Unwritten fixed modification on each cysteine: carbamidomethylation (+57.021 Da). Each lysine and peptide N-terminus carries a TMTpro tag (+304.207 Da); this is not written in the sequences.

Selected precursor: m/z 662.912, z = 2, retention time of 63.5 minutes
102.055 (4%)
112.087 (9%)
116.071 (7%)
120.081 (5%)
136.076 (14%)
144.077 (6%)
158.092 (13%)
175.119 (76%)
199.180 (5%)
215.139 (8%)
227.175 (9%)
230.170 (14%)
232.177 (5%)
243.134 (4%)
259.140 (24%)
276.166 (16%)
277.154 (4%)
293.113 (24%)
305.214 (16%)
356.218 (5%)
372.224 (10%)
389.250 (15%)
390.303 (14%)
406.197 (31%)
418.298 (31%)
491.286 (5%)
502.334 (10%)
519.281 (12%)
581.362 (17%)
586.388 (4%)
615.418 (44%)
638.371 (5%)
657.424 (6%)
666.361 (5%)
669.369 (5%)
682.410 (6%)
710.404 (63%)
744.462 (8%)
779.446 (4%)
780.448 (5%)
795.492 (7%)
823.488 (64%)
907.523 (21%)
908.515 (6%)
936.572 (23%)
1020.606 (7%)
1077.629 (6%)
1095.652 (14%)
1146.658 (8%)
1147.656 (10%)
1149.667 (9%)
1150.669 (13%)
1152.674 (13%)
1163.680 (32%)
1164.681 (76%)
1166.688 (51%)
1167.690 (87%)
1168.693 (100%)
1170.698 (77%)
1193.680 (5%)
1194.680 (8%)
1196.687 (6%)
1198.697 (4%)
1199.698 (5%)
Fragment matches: 102.055 imm. E, 112.087 imm. R-17, 136.076 imm. Y, 158.092 y1-17, 175.119 y1, 259.140 y2-17, 276.166 y2, 305.214 cleaved tag, 356.218 internal-ELI, 372.224 y3-17, 389.250 y3, 390.303 a1, 406.197 internal-YEL, 418.298 b1, 502.334 y4, 519.281 internal-YELI, 581.362 b2, 615.418 y5, 682.410 a3, 710.404 b3, 744.462 y6, 795.492 a4, 823.488 b4, 907.523 y7, 936.572 b5
Best hit: LYELIITR
ID confidence: 0.99
Mods: only the fixed ones
Formula: C56[13C]7H106N12[15N]2O16
Bonds covered: 7 of 7
From protein: Calpain-1 catalytic subunit (CAPN1, P07384)
Taxon: Homo sapiens
Order taken from the database: none

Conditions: Sample species: Homo sapiens. The proteins had been digested by trypsin. Acquisition: HCD on Q Exactive.